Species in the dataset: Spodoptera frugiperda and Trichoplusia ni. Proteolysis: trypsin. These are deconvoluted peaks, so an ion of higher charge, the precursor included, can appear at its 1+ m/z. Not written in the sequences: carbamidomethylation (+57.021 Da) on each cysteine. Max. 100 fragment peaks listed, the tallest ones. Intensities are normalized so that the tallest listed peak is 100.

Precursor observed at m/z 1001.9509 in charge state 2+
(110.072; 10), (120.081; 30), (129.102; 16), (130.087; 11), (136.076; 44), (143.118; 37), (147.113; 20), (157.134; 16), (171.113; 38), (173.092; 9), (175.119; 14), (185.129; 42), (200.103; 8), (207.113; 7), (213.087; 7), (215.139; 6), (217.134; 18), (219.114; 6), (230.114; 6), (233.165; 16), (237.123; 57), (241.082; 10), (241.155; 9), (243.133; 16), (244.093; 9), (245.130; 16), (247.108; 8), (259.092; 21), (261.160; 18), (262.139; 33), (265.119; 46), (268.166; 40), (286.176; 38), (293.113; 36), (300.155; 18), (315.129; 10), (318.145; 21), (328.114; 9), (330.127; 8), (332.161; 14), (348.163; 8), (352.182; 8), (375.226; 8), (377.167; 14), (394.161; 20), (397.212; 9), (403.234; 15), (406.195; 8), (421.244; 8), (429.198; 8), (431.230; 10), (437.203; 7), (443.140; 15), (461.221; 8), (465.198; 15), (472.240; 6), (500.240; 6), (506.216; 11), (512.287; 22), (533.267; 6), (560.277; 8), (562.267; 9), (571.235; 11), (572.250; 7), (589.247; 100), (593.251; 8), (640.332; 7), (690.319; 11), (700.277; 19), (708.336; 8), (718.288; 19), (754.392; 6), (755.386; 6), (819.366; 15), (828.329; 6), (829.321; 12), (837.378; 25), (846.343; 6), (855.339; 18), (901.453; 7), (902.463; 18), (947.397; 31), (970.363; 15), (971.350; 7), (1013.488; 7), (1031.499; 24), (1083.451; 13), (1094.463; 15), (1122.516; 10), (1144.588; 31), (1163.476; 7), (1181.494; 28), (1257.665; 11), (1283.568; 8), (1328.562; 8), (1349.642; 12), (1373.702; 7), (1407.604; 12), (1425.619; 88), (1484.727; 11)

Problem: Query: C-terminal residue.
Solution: K = lysine.

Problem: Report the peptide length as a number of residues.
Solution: Its length is 17 residues.

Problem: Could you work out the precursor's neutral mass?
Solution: 2001.887 Da, the result of (m/z minus 1.00728) times 2.

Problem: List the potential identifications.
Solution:
  LATYEPFSFTQEPDDDK [99%]

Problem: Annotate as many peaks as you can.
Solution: 120.08 (imm(F)) | 129.10 (y1-H2O) | 130.09 (y1-NH3) | 136.08 (imm(Y)) | 147.11 (y1) | 157.13 (a2) | 173.09 (internal AT) | 185.13 (b2) | 213.09 (internal PD) | 217.13 (internal PF-CO) | 230.11 (internal TQ) | 237.12 (internal TY-CO) | 245.13 (internal PF) | 247.11 (internal TY-H2O) | 262.14 (y2) | 265.12 (internal TY) | 268.17 (b3-H2O) | 286.18 (b3) | 293.11 (internal YE) | 328.11 (internal PDD) | 332.16 (internal PFS) | 377.17 (y3) | 394.16 (internal TYE) | 431.23 (b4-H2O) | 443.14 (internal PDDD) | 465.20 (y8-H2O(2+)) | 560.28 (b5-H2O) | 571.24 (y5-H2O) | 589.25 (y5) | 700.28 (y6-H2O) | 708.34 (internal PFSFTQ) | 718.29 (y6) | 829.32 (y7-NH3) | 846.34 (y7) | 947.40 (y8) | 1094.46 (y9) | 1163.48 (y10-H2O) | 1181.49 (y10) | 1328.56 (y11) | 1407.60 (y12-H2O) | 1425.62 (y12)

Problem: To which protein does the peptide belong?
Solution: Negative elongation factor E isoform X1 (LOC118273345, A0A9R0DAF8, Spodoptera frugiperda), residues 191 to 207.

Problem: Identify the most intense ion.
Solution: The m/z 589.247 peak is y5, meaning the last 5 residues (PDDDK), charge 1+.